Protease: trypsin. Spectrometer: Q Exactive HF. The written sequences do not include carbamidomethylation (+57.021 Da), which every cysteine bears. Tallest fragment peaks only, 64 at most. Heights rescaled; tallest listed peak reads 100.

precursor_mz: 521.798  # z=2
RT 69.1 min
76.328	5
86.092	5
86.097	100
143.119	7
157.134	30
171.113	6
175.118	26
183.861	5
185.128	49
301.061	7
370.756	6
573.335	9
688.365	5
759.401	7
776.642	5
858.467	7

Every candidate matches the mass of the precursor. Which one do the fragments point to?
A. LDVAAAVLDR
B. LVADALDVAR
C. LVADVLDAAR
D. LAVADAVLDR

Answer: D
b and y ion matches: 2 for A, 3 for B, 2 for C and 6 for D.

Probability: 0.99
Explained peaks: 86.097 is imm L/I, 143.119 is int AV-CO, 157.134 is a2+, 171.113 is int AV, 175.118 is y1+, 185.128 is b2+, 573.335 is y5+, 688.365 is y6+, 759.401 is y7+, 858.467 is y8+